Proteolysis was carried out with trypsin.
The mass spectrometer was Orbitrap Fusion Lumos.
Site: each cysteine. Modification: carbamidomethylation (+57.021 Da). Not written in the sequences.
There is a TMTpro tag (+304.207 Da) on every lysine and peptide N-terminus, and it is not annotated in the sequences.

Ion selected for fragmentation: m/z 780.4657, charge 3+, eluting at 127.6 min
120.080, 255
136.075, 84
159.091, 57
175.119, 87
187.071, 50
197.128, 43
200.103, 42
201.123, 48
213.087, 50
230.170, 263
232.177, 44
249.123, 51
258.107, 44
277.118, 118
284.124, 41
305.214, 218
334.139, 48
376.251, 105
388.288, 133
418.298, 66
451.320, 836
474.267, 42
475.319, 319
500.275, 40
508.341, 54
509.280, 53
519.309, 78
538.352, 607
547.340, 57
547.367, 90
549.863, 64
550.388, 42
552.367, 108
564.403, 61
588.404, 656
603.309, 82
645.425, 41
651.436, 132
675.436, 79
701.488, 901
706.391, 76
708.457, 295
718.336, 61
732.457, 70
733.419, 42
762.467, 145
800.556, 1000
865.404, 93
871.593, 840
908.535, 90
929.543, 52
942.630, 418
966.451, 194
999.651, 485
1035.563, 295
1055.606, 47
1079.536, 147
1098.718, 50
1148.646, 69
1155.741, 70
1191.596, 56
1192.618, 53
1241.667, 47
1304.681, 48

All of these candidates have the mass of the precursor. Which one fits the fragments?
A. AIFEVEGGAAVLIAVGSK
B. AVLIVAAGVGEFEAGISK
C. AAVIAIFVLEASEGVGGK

Choice B (AVLIVAAGVGEFEAGISK). b and y ions with a match: 3 for A, 17 for B and 3 for C.

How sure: very strong
Peak annotations: [(451.320, "y1 +K"), (538.352, "y2 +S"), (651.436, "y3 +I"), (708.457, "y4 +G"), (908.535, "y6 +EA"), (1055.606, "y7 +F"), (1241.667, "y9 +GE"), (376.251, "b1 +A"), (475.319, "b2 +V"), (588.404, "b3 +L"), (701.488, "b4 +I"), (800.556, "b5 +V"), (871.593, "b6 +A"), (942.630, "b7 +A"), (999.651, "b8 +G"), (1098.718, "b9 +V"), (1155.741, "b10 +G"), (762.467, "y5-NH3"), (187.071, "int GE"), (200.103, "int AAG"), (201.123, "int IS"), (249.123, "int EF-CO"), (258.107, "int EAG"), (277.118, "int EF"), (334.139, "int GEF"), (120.080, "Imm-F"), (305.214, "intact tag")]